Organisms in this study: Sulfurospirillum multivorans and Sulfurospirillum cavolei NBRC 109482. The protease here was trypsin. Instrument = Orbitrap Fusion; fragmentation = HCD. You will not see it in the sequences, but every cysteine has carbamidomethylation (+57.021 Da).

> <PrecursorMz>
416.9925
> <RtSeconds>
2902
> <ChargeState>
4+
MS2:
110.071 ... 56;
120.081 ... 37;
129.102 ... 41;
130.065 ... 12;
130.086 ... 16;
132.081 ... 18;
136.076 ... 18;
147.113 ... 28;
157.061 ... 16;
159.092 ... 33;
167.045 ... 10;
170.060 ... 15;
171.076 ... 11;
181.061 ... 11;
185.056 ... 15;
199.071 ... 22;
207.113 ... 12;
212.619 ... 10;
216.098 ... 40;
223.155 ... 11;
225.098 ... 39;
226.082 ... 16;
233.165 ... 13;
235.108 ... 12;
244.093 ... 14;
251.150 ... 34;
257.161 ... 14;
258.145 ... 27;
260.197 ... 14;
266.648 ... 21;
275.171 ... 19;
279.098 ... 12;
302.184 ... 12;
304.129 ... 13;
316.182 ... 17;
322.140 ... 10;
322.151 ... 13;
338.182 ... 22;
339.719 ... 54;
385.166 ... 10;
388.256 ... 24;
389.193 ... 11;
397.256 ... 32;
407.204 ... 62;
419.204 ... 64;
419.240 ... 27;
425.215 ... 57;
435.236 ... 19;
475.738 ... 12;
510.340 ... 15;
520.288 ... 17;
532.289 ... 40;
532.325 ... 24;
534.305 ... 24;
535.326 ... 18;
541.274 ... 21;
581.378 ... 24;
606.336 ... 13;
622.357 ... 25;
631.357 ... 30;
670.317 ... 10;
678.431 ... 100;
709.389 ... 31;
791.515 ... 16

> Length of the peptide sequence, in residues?
15 residues in total.

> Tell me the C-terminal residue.
K, lysine.

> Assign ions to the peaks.
147.113 [y1 +K] | 260.197 [y2 +L] | 397.256 [y3 +H] | 510.340 [y4 +I] | 581.378 [y5 +A] | 678.431 [y6 +P] | 339.719 [y6^2] | 791.515 [y7 +L] | 244.093 [b2 +NE] | 129.102 [y1-H2O] | 130.086 [y1-NH3] | 226.082 [b2-H2O] | 216.098 [a2] | 322.151 [PSH internal] | 338.182 [SHI internal] | 419.204 [PPSH internal] | 419.240 [PAIH internal] | 435.236 [PSHI internal] | 532.289 [PPSHI internal] | 532.325 [PAIHL internal] | 534.305 [PSHIV internal] | 631.357 [PPSHIV internal] | 110.071 [immonium H]

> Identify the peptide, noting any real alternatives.
  NEPPSHIVLPAIHLK: 99%

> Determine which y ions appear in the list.
y1, y2, y3, y4, y5, y6 and y7.

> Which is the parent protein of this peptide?
Lactate utilization protein B (SMUL_1034, A0AA86DZC1, Sulfurospirillum multivorans), residues 142 to 156.

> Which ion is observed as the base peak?
The signal at m/z 678.431 corresponds to y6, namely the last 6 residues (PAIHLK), charge 1+.

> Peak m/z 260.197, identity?
At m/z 260.197 the ion is y2, which denotes the last 2 residues (LK), charge 1+.